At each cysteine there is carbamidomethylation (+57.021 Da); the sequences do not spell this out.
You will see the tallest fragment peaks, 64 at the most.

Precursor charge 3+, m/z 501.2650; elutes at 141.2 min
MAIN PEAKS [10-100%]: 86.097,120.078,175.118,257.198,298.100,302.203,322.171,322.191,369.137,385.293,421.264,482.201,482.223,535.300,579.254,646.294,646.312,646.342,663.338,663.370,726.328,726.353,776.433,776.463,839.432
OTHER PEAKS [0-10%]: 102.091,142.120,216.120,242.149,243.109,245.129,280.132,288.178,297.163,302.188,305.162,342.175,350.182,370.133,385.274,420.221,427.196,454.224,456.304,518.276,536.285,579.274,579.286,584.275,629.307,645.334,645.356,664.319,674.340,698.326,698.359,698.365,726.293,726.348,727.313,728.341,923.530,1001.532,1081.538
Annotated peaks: 175.118 is y1, 322.191 is y2, 421.264 is y3, 535.300 is y4, 663.370 is y5, 776.433 is y6, 923.530 is y7, 298.100 is b2, 369.137 is b3, 482.223 is b4, 579.274 is b5, 726.348 is b6, 839.432 is b7, 420.221 is b7++, 1081.538 is b9, 305.162 is y2-NH3, 518.276 is y4-NH3, 646.342 is y5-NH3, 454.224 is a4, 698.359 is a6, 242.149 is internal IQ, 243.109 is internal QN, 245.129 is internal PF, 342.175 is internal QNV, 86.097 is imm(L/I), 120.078 is imm(F)
ID: CHALPFIQNVFR (99%)
PTMs: only the fixed ones
Calculated mass: 1500.7660 Da
Precursor error: +4.8 ppm
Explained intensity: 57%
Bonds covered: 10 of 11
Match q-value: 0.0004
Measured neutral mass: 1500.773 Da
Order not fixed by the main ion series: C1-H2

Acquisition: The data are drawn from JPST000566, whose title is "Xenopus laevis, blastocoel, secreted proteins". This one is from Xenopus laevis. Proteome analysis of blastocoel fluid from Xenopus laevis embryos to identify secreted proteins, using sensitive nanoLC-MS/MS with miniaturized spray columns. The enzyme used for digestion was trypsin.